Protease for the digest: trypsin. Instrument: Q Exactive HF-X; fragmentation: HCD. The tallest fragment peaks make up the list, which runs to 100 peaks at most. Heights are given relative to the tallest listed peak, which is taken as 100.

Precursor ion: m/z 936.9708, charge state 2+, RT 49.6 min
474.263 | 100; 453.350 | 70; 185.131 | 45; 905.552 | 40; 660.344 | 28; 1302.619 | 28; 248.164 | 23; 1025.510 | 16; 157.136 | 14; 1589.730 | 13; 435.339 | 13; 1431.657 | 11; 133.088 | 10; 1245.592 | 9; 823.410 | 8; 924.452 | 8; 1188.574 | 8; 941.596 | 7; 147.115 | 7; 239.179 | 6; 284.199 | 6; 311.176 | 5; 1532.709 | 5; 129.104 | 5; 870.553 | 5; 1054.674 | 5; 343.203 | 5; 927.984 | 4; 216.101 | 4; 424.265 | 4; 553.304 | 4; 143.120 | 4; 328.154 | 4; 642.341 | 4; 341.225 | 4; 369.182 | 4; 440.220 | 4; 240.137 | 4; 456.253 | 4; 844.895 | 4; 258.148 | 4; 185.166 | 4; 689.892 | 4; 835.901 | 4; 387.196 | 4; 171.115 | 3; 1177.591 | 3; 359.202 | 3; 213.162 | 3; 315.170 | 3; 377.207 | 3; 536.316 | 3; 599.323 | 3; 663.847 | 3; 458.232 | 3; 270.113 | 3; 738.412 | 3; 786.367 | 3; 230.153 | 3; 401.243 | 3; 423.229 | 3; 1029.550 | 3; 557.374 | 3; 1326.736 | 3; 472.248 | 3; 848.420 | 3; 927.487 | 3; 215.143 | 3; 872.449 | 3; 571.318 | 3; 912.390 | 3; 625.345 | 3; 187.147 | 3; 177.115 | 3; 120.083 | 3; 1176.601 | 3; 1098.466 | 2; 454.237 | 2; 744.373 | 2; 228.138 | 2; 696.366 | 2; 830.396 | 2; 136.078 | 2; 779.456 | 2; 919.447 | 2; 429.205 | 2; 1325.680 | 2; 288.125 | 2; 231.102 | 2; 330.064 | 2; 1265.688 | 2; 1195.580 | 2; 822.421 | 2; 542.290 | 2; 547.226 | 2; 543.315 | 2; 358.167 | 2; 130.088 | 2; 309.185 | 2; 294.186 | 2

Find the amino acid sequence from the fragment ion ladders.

The precursor appears at m/z 936.9708 with charge 2+; its neutral mass is 1871.927 Da.

y fragments, read from the C-terminus, starting with one water and one proton (19.018):
y1 147.115: +128.097 = K
y2 248.164: +101.049 = T
y3 377.207: +129.043 = E
y4 474.263: +97.056 = P
y5 660.344: +186.081 = W
y6 823.410: +163.066 = Y
y7 924.452: +101.042 = T
y8 1025.510: +101.058 = T
y9 1188.574: +163.064 = Y
y10 1245.592: +57.018 = G
y11 1302.619: +57.027 = G
y12 1431.657: +129.038 = E
y13 1532.709: +101.052 = T
y14 1589.730: +57.021 = G
From the last y ion to the intact peptide (MH+): 283.20 = a gap, not read here

b series (read from the N-terminus; start 1.007, a proton):
b2 185.131: +184.124 = a mass that would fit A + L/I
b3 284.199: +99.068 = V
b4 341.225: +57.026 = G
b6 571.318: +230.093 = a mass that would fit E + T, or M + V
b 848.420: +277.102 = a mass that would fit N + Y

Reading, N- to C-terminus: (184.124 Da)VGTEGGYTTYWPETK (unresolved stretches are given as masses).

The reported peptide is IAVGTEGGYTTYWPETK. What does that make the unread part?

Gap 184.124 -> IA (184.121)
The peptide's calculated mass is 1871.894 Da.

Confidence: 99%
Interpreted peaks: y1-18 129.10, y1-17 130.09, imm Y 136.08, internal-AV-28 143.12, y1 147.12, a2 157.14, internal-AV 171.12, b2 185.13, internal-AVG 228.14, y2-18 230.15, internal-TE 231.10, internal-VGT-18 240.14, y2 248.16, internal-VGT 258.15, internal-GTE-18 270.11, b3 284.20, internal-GTE 288.13, internal-PET 328.15, b4 341.23, y3-18 359.20, y3 377.21, b5-18 424.27, y4-18 456.25, y4 474.26, b6-18 553.30, b6 571.32, y5-18 642.34, y5 660.34, y14-18^2 786.37, y6 823.41, y15-18^2 835.90, y15^2 844.90, b9 848.42, y7 924.45, y8 1025.51, y9 1188.57, b12-18 1195.58, y10 1245.59, y11 1302.62, y12 1431.66, y13 1532.71, y14 1589.73